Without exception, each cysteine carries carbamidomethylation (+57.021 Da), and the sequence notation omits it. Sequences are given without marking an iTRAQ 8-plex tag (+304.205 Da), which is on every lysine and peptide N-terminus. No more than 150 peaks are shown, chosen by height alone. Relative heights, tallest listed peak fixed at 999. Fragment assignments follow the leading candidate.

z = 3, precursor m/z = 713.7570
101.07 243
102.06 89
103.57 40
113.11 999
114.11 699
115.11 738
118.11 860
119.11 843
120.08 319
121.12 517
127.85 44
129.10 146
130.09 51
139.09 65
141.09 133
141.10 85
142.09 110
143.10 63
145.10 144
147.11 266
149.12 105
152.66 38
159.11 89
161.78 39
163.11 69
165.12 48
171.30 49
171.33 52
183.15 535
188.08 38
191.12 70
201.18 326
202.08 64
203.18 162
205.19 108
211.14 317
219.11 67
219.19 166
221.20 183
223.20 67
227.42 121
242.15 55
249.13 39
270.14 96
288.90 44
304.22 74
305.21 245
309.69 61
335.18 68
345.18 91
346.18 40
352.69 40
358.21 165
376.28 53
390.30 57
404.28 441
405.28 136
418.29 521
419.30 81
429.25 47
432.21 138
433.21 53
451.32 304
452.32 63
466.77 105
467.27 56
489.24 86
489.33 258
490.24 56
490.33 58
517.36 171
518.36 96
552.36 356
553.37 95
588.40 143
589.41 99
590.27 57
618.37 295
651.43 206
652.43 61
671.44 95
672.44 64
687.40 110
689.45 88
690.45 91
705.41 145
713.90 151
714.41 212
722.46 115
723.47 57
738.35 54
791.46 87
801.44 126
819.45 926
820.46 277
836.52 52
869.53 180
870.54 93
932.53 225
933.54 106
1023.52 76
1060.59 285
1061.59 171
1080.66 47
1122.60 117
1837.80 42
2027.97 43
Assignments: y1 at 451.32 | y2 at 552.36 | y3 at 651.43 | y4 at 722.46 | y5 at 869.53 | b1 at 418.29 | b2 at 489.33 | b3 at 618.37 | b4 at 705.41 | b5 at 819.45 | b6 at 932.53 | b7 at 1060.59 | b4-H2O at 687.40 | b5-H2O at 801.44 | a1 at 390.30 | a5 at 791.46 | int PIF at 358.21 | int PIFA at 429.25 | immonium Q at 101.07 | immonium E at 102.06 | intact tag at 305.21 | tag reporter at 113.11 | tag reporter at 114.11 | tag reporter at 115.11 | tag reporter at 118.11 | tag reporter at 119.11 | tag reporter at 121.12 | b1 iso1 at 419.30 | y1 iso1 at 452.32 | b2 iso1 at 490.33 | y2 iso1 at 553.37 | y3 iso1 at 652.43 | y4 iso1 at 723.47 | b5 iso1 at 820.46 | y5 iso1 at 870.54 | b6 iso1 at 933.54 | b7 iso1 at 1061.59
Likeliest peptide: LAESNIQPIFAVTK [0.99]
Elemental formula: C84[13C]14H163N23[15N]2O27
Theoretical neutral mass: 2138.2561 Da
Mass error: -3.2 ppm
Cleavages seen: 12 of 13

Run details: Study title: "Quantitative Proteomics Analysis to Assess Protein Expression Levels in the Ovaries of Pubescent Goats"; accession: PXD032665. This one is from Capra hircus. Experimental condition: strain: Anhui white goat; material: ovary; itraq mix: prepubertal and pubertal ovaries. Digestion: trypsin. The experiment used Q Exactive HF as its mass spectrometer.